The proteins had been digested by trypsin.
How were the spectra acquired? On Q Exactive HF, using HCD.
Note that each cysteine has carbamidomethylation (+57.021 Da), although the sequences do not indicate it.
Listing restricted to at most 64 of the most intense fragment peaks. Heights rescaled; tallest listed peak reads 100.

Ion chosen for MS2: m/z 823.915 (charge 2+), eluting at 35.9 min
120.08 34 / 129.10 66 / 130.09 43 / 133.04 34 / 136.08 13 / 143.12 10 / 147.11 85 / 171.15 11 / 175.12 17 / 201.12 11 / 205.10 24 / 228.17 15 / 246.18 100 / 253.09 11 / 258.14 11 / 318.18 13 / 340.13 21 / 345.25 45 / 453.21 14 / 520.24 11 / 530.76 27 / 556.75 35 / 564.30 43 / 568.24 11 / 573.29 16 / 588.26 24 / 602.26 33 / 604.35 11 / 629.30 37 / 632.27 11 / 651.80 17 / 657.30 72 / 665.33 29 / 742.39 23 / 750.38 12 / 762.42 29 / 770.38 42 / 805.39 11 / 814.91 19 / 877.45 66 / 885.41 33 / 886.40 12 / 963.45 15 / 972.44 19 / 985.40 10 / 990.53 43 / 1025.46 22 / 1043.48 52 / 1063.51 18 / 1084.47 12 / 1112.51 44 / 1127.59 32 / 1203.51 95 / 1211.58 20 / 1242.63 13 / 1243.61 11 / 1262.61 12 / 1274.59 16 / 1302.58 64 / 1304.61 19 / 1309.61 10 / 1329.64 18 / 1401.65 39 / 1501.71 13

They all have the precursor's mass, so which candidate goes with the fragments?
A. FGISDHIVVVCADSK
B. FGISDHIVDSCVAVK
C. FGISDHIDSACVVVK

Candidate C, FGISDHIDSACVVVK. Per candidate, the matched b and y ions number 14 for A, 16 for B and 25 for C.

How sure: 99%
Peaks accounted for:
147.11  y1
246.18  y2
345.25  y3
604.35  y5
762.42  y7
877.45  y8
990.53  y9
1127.59  y10
564.30  y10^2
1329.64  y12
665.33  y12^2
750.38  y14^2
205.10  b2
318.18  b3
520.24  b5
657.30  b6
770.38  b7
885.41  b8
972.44  b9
1043.48  b10
1203.51  b11
602.26  b11^2
1302.58  b12
651.80  b12^2
1401.65  b13
129.10  y1-H2O
130.09  y1-NH3
228.17  y2-H2O
629.30  a6
742.39  a7
1274.59  a12
814.91  parent-H2O^2
201.12  int. IS
253.09  int. DH
258.14  int. GIS
340.13  int. SDH
453.21  int. ISDH
120.08  imm(F)
133.04  imm(C(cam))